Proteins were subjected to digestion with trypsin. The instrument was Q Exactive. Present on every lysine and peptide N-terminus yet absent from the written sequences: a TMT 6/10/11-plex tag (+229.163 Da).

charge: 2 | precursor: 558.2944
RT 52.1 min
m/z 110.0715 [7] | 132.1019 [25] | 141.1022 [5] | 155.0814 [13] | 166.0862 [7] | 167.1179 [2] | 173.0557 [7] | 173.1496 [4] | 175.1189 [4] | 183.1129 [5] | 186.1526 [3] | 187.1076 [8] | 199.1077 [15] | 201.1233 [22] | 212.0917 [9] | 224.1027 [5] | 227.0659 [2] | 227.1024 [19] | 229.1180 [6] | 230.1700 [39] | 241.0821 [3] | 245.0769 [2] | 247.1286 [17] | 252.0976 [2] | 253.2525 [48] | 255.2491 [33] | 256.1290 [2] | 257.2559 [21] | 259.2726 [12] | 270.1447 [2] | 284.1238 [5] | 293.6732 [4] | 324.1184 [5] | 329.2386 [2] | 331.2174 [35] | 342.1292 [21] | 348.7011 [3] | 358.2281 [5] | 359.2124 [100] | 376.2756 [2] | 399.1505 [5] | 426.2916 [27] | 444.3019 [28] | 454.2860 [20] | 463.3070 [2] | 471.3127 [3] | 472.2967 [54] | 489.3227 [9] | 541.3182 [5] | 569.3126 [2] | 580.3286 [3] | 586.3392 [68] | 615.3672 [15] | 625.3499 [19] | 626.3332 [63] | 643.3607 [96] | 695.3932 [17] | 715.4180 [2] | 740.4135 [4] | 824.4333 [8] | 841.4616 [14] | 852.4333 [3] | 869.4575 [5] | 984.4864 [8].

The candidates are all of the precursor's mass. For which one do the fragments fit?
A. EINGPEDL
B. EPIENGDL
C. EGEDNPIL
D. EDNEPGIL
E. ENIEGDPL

Option A. Matched b and y ions per candidate: 9 for A, 5 for B, 3 for C, 3 for D and 4 for E.

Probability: 99%
Identified fragments:
132.1019	y1
155.0814	int. GP
199.1077	int. PE-CO
227.0659	int. ED-H2O
227.1024	int. PE
229.1180	y2-H2O
230.1700	intact tag
245.0769	int. ED
247.1286	y2
284.1238	int. GPE
324.1184	int. PED-H2O
331.2174	a1
342.1292	int. PED
359.2124	b1
399.1505	int. GPED
444.3019	a2
454.2860	b2-H2O
472.2967	b2
569.3126	b3-NH3
586.3392	b3
615.3672	a4
625.3499	b4-H2O
626.3332	b4-NH3
643.3607	b4
740.4135	b5
841.4616	a6
852.4333	b6-NH3
869.4575	b6
984.4864	b7